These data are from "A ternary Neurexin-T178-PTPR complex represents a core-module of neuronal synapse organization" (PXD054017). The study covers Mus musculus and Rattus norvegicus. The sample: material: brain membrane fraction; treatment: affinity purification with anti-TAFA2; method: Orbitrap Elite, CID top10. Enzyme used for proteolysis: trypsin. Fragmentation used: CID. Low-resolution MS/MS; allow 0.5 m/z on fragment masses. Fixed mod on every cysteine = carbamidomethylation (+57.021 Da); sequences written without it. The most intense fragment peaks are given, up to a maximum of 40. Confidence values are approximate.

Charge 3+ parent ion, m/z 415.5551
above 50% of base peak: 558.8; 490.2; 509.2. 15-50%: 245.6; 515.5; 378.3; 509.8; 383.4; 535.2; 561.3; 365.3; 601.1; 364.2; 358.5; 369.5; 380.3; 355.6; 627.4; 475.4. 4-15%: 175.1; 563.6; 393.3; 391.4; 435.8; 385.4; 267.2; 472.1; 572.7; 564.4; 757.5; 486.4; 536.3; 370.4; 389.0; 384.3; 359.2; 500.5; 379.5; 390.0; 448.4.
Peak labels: [(175.1, "y1"), (393.3, "y3"), (490.2, "y4"), (627.4, "y5"), (435.8, "y7^2"), (509.2, "y8^2"), (558.8, "y9^2"), (378.3, "b6^2"), (245.6, "b4^2 or y4^2")]
Top candidate: KVFNEHPAFR, high
Monoisotopic mass: 1243.6462 Da | Explained intensity: 47% | Backbone bonds with an ion: 7 of 9 | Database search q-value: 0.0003 | Observed mass: 1243.643 Da | Stretches of unproven order: N4-E5, A8-F9